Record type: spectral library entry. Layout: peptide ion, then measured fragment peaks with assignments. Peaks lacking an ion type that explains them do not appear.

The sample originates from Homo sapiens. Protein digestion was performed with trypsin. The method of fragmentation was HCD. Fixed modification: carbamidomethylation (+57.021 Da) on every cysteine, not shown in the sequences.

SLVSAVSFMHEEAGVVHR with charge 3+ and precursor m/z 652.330
102.055(7.9) [E immonium],
110.072(7.6) [H immonium],
120.081(33.1) [F immonium],
143.118(32.0) [internal AV-CO],
171.113(8.4) [internal AV],
173.128(94.1) [a2],
175.120(33.6) [y1],
201.123(73.1) [b2],
240.134(5.5) [internal VSA-H2O],
258.144(5.6) [internal VSA],
300.193(7.0) [b3],
517.269(7.4) [y9++],
699.830(31.5) [y12++],
740.373(20.0) [y13-H2O++],
749.369(29.2) [y13++],
767.414(7.2) [y7],
784.882(22.1) [y14++],
828.400(100.0) [y15++],
877.941(63.1) [y16++],
896.459(17.5) [y8],
1033.516(11.4) [y9]
Probability: 99%

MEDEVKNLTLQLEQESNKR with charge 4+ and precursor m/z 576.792
101.071(30.0) [Q immonium],
102.055(13.4) [E immonium],
104.053(79.3) [M immonium],
175.119(13.7) [y1],
187.144(11.8) [internal LT-CO],
215.140(4.5) [internal LT],
217.081(4.6) [internal ES],
233.095(69.2) [a2],
242.150(19.3) [internal LQ],
245.076(27.1) [internal ED],
258.108(4.6) [internal EQ],
261.090(46.6) [b2],
372.193(12.8) [y6-H2O++],
372.685(14.7) [y6-NH3++],
374.119(12.8) [internal EDE],
376.117(13.4) [b3],
381.199(15.1) [y6++],
417.258(6.9) [y3],
436.716(11.6) [y7-H2O++],
445.722(16.3) [y7++],
502.261(40.9) [y8++],
504.288(24.2) [y4],
505.160(9.6) [b4],
557.283(16.3) [y9-H2O++],
557.779(44.0) [y9-NH3++],
566.290(39.5) [y9++],
567.648(10.5) [y14+++],
572.538(7.0) [p-NH3++++],
600.669(12.5) [y15+++],
604.227(8.1) [b5],
622.833(53.4) [y10++],
633.331(35.5) [y5],
664.848(6.6) [y11-NH3++],
673.357(48.4) [y11++],
682.027(89.5) [y17+++],
725.041(100.0) [y18+++],
729.903(19.8) [y12++],
744.358(4.6) [y6-NH3],
761.389(50.4) [y6],
778.404(9.1) [y13-NH3++],
786.921(43.2) [y13++],
846.364(9.7) [b7],
850.967(32.2) [y14++],
890.432(50.9) [y7],
900.495(7.6) [y15++],
959.445(8.0) [b8],
1003.518(36.2) [y8]
Probability: 99%

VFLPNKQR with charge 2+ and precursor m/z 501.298
120.081(15.6) [F immonium],
175.119(7.8) [y1],
212.103(2.0) [internal PN],
219.149(40.9) [a2],
233.165(4.6) [internal FL-CO],
247.144(64.3) [b2],
261.159(2.1) [internal FL],
303.178(2.0) [y2],
313.175(2.2) [y5-NH3++],
321.688(33.1) [y5++],
360.228(4.8) [b3],
378.230(32.1) [y6++],
431.274(1.9) [y3],
451.764(9.5) [y7++],
545.318(5.5) [y4],
625.341(4.6) [y5-NH3],
642.369(100.0) [y5],
755.452(25.1) [y6],
902.525(6.4) [y7]
Probability: 99%